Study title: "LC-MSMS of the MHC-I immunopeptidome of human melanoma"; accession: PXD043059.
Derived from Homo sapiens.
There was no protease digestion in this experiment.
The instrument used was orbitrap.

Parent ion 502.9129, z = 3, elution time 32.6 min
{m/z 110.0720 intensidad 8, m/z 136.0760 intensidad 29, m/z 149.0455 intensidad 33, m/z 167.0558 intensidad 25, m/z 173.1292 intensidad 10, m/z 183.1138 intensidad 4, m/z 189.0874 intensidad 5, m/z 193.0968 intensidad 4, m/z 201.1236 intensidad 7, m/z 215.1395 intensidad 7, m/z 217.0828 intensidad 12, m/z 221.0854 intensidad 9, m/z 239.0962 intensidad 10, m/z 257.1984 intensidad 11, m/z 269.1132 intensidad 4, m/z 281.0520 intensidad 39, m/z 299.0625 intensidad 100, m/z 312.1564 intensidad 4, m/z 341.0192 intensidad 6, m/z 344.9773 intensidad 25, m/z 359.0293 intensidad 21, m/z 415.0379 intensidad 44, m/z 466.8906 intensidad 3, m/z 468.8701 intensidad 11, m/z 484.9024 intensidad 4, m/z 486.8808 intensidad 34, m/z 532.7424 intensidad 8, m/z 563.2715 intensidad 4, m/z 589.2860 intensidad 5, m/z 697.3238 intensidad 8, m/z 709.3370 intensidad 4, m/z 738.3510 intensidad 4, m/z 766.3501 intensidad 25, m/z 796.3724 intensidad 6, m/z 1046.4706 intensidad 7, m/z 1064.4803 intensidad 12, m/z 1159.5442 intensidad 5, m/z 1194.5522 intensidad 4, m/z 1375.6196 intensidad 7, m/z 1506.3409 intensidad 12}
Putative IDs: {"LSEISSNKQNHSY": 0.90}
Modified residues: none; Molecular formula: C63H99N19O24; Error: +3.9 ppm; Bonds covered: 5 of 12; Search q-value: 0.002; Species: Homo sapiens; Neutral mass: 1505.717 Da
Identified fragments: {"136.0760": "Imm-Y", "1064.4803": "y9", "173.1292": "a2", "697.3238": "y12++", "110.0720": "Imm-H", "532.7424": "y9++", "1046.4706": "y9-H2O", "201.1236": "b2", "1375.6196": "y12-H2O", "589.2860": "y10++", "1159.5442": "y10-H2O", "312.1564": "b3-H2O", "183.1138": "b2-H2O", "269.1132": "y2"}